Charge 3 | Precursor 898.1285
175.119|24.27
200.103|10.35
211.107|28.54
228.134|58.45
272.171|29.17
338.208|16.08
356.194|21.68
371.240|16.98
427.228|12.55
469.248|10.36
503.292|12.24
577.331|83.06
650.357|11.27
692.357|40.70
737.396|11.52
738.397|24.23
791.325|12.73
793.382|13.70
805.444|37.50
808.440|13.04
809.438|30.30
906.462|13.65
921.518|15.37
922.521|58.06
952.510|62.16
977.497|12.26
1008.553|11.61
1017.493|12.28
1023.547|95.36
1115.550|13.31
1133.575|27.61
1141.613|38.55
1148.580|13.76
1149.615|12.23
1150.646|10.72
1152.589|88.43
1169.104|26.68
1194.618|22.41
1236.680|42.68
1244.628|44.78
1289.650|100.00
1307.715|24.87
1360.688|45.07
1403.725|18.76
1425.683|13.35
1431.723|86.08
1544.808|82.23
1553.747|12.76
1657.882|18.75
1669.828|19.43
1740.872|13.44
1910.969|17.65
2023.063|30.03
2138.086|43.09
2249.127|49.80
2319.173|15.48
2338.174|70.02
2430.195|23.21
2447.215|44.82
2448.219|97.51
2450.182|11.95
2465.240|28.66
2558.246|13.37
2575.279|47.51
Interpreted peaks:
- y_1 +R, 175.12
- y_5, 577.33
- y_6 +D, 692.36
- y_7 +L, 805.44
- y_8 +F, 952.51
- y_9 +A, 1023.55
- y_10 +E, 1152.59
- y_11 +H, 1289.65
- y_12 +A, 1360.69
- y_13 +A, 1431.72
- y_14 +I, 1544.81
- y_15 +I, 1657.88
- y_18 +LDH, 2023.06
- y_19 +D, 2138.09
- y_20^2+ +Q, 1133.58
- y_21^2+ +A, 1169.10
- y_22 +Q, 2465.24
- b_2 +VQ, 228.13
- b_3 +Q, 356.19
- b_4 +A, 427.23
- b_10, 1148.58
- b_13 +IAA, 1403.73
- b_15 +HE, 1669.83
- b_16 +A, 1740.87
- y_20-17, 2249.13
- y_21-18, 2319.17
- y_22-18, 2447.22
- y_22-17, 2448.22
- y_23-18, 2575.28
- b_2-17, 211.11
- b_11-17, 1244.63
- internal QA, 200.10
Proposed peptide: VQQAQDLDHIIAAHEAFLDTITSR (prob. 99%)
Mods: none | Calculated monoisotopic mass: 2691.3616 Da | Bonds covered: 17 of 23 | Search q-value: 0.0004 | Species: Cricetulus griseus | Observed mass: 2691.364 Da | Stretches of unproven order: V1-Q2, L7-H9, T20-S23

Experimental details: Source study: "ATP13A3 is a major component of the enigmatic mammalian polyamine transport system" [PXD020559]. Source organism: Cricetulus griseus. The protease used was trypsin. Mass spectrometer: Q Exactive HF. Where isotope peaks gave a fragment's charge, it was converted to its singly charged m/z.